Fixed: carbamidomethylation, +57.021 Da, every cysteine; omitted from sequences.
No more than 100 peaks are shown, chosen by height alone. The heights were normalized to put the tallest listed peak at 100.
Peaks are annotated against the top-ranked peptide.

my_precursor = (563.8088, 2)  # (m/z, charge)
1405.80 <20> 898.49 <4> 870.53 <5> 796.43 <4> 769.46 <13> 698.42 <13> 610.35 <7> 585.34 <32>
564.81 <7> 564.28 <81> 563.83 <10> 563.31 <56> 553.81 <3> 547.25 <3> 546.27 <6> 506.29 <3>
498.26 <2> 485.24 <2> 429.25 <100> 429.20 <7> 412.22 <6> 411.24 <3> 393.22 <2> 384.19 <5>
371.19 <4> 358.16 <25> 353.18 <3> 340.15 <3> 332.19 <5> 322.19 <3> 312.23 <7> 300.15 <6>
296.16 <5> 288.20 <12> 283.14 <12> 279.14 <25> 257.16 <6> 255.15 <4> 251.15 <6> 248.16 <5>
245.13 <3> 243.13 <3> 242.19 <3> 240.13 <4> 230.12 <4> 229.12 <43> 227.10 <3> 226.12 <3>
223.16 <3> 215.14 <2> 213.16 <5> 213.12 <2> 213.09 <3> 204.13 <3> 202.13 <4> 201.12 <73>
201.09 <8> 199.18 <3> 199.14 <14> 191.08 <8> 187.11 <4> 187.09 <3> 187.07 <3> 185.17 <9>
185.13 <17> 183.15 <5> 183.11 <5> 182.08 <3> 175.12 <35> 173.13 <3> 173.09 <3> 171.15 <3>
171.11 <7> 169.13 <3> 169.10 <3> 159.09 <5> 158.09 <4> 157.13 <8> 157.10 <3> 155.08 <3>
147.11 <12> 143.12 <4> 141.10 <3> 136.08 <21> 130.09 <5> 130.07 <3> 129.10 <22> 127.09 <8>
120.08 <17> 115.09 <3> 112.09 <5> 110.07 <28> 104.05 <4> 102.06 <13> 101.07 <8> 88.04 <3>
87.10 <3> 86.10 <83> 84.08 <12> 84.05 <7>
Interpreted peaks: 84.05 = immonium E-H2O, 84.08 = immonium K-NH3, 86.10 = immonium L/I, 87.10 = immonium L/I M+1, 88.04 = a1, 101.07 = immonium Q, 102.06 = immonium E, 127.09 = internal-PG-CO, 129.10 = y1-H2O, 130.09 = y1-NH3, 143.12 = internal-IG-CO, 147.11 = y1, 155.08 = internal-PG, 157.10 = internal-GV, 157.13 = internal-AI-CO, 171.11 = internal-IG, 173.09 = internal-EA-CO, 185.13 = internal-AI, 201.09 = internal-EA, 201.12 = a2, 202.13 = a2 M+1, 215.14 = internal-LE-CO, 229.12 = b2, 243.13 = internal-LE, 257.16 = y2-H2O, 283.14 = internal-PGQ, 332.19 = y3, 340.15 = b3-H2O, 358.16 = b3, 371.19 = internal-EAIG, 411.24 = y4-H2O, 412.22 = y4-NH3, 429.20 = b4, 429.25 = y4, 506.29 = y10++, 585.34 = y6, 698.42 = y7, 769.46 = y8, 898.49 = y9
Suggested sequence: DLEAIGVPGQK
Conf.: firm
Mods: none; Theoretical neutral mass: 1125.6030 Da; Precursor mass error: +0.1 ppm; Protein match: D-alanyl-D-alanine carboxypeptidase DacF (dacF, A0ABY3Z4N3); Location: 878-888; Taxon: Streptomyces rimosus; Residues the ladder does not order: G6-V7, G9-Q10

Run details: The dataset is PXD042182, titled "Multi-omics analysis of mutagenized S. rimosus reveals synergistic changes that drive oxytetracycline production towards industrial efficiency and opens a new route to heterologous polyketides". Taxon: Streptomyces rimosus subsp. rimosus. Sample conditions: material: cells. The protease here was trypsin. Instrument | Q Exactive HF. Note that fragments of known charge are reported as if singly charged.